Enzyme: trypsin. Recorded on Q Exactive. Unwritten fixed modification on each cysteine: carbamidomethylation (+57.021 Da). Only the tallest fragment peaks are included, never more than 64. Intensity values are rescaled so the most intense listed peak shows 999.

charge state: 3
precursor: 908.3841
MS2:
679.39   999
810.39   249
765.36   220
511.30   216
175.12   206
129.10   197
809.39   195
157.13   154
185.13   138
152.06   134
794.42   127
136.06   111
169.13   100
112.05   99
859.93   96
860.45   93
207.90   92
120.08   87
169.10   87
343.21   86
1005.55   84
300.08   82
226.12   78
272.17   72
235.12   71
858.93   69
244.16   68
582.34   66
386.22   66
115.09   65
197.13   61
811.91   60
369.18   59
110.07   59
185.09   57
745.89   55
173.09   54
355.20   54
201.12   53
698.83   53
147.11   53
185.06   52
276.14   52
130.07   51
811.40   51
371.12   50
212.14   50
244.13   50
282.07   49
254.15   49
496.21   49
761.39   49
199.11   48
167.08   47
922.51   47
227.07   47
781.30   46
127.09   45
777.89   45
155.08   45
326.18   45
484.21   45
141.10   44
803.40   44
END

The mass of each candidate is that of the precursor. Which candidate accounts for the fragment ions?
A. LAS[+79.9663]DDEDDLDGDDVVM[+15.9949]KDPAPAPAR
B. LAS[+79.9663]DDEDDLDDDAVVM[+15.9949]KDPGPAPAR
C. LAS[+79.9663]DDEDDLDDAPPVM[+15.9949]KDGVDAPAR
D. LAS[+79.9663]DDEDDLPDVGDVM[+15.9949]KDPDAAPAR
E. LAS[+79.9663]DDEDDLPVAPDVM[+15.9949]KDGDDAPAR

A

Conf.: 99%
What each peak is: 175.12 y(1); 343.21 y(3); 511.30 y(5); 582.34 y(6); 679.39 y(7); 794.42 y(8); 922.51 y(9); 777.89 y(15)^2; 185.13 b(2); 326.18 y(3)-NH3; 1005.55 y(10)-CH4SO; 745.89 y(15)-CH4SO^2; 254.15 b(3)-H3PO4; 369.18 b(4)-H3PO4; 484.21 b(5)-H3PO4; 157.13 a(2)